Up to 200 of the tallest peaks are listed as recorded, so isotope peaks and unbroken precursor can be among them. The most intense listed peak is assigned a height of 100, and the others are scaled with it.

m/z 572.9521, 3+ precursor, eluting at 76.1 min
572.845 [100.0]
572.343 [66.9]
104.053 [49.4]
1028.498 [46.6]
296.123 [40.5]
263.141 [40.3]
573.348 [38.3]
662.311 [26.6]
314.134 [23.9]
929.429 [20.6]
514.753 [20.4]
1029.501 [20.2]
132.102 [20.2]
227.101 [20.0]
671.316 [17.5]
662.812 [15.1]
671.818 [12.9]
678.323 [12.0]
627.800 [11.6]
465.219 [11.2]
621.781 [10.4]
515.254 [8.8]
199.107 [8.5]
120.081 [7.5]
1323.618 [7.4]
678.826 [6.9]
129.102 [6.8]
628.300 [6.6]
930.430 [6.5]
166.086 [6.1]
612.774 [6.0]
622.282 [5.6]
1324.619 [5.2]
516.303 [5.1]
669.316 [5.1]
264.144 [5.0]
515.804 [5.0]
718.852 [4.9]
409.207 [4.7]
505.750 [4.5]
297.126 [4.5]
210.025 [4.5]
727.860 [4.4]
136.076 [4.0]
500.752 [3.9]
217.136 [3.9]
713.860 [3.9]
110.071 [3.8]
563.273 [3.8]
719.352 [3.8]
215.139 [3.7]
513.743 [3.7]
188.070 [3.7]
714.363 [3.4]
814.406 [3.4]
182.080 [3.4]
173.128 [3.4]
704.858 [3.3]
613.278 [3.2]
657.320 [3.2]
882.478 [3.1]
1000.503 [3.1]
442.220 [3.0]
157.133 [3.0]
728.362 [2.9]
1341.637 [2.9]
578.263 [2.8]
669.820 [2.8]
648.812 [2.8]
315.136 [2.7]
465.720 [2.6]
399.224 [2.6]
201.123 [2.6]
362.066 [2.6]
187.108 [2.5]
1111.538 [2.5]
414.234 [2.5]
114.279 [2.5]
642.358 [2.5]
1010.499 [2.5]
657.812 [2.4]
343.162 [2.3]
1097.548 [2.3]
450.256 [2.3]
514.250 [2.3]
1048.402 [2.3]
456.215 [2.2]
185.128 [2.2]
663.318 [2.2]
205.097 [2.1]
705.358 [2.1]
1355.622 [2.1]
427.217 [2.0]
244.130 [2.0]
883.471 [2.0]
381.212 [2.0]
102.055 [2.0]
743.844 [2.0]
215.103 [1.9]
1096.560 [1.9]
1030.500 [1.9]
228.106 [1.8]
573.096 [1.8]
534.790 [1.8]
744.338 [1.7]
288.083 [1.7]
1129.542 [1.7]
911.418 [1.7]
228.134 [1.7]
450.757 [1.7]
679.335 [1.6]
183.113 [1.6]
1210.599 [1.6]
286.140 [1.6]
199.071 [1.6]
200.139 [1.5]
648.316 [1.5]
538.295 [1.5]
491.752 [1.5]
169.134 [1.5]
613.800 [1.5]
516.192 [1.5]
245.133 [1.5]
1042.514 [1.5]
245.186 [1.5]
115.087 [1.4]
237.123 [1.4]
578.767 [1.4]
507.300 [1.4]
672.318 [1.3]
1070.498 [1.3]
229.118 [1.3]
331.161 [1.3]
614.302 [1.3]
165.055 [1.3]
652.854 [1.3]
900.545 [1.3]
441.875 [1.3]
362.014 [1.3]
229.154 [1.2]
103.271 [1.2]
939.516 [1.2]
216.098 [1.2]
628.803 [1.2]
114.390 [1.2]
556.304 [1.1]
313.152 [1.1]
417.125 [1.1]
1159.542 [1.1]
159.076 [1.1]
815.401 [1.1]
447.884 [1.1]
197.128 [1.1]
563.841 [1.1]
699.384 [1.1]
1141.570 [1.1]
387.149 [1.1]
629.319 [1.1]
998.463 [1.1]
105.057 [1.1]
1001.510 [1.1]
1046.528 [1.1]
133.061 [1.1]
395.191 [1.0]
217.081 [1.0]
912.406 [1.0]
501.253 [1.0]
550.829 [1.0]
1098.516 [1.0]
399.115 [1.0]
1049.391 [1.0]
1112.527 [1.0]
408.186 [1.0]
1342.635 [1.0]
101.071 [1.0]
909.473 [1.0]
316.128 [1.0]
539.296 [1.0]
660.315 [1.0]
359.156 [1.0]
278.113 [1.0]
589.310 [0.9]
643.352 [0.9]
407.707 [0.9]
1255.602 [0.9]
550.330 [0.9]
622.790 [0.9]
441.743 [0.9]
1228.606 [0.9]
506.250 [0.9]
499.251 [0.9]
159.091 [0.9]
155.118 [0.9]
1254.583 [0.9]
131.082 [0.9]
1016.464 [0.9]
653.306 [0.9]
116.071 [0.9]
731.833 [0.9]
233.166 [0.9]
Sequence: RKEVEGDDVPESIML
Estimated probability: 98%
Monoisotopic mass: 1715.8400 Da; Precursor error: -3.2 ppm; Explained intensity: 52%; Bond coverage: 9 of 14; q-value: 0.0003; Source protein: Heterogeneous nuclear ribonucleoprotein U-like protein 2 (HNRNPUL2, Q1KMD3); Taxon: Homo sapiens; Observed mass: 1715.834 Da
Fragment matches:
  132.10 y1
  263.14 y2
  642.36 b5
  699.38 b6
  814.41 b7
  407.71 b7++
  929.43 b8
  465.22 b8++
  1028.50 b9
  514.75 b9++
  1254.58 b11
  627.80 b11++
  671.32 b12++
  727.86 b13++
  245.13 y2-H2O
  911.42 b8-H2O
  912.41 b8-NH3
  456.22 b8-H2O++
  505.75 b9-H2O++
  1323.62 b12-H2O
  662.31 b12-H2O++
  718.85 b13-H2O++
  1000.50 a9
  169.13 int(VP-CO)
  173.13 int(SI-CO)
  183.11 int(SI-H2O)
  187.11 int(DV-CO)
  197.13 int(VP)
  199.07 int(ES-H2O)
  199.11 int(PE-CO)
  201.12 int(SI)
  215.10 int(DV)
  217.08 int(ES)
  227.10 int(PE)
  229.12 int(EV)
  286.14 int(VEG)
  288.08 int(GDD)
  296.12 int(PES-H2O)
  314.13 int(PES)
  387.15 int(GDDV)
  417.13 int(EGDD)
  427.22 int(PESI)
  102.06 imm. E
  104.05 imm. M
  105.06 imm. M iso1
  228.11 int(PE) iso1
  264.14 y2 iso1
  297.13 int(PES-H2O) iso1
  315.14 int(PES) iso1
  465.72 b8++ iso1
  506.25 b9-H2O++ iso1
  515.25 b9++ iso1
  628.30 b11++ iso1
  628.80 b11++ iso2
  662.81 b12-H2O++ iso1
  663.32 b12-H2O++ iso2
  671.82 b12++ iso1
  672.32 b12++ iso2
  719.35 b13-H2O++ iso1
  728.36 b13++ iso1
  930.43 b8 iso1
  1001.51 a9 iso1
  1029.50 b9 iso1
  1030.50 b9 iso2
  1324.62 b12-H2O iso1

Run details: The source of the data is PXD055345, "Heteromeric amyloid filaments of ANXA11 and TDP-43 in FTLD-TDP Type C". Sample species: Homo sapiens. The enzyme used for digestion was chymotrypsin. Which instrument and fragmentation? Q Exactive Plus and HCD.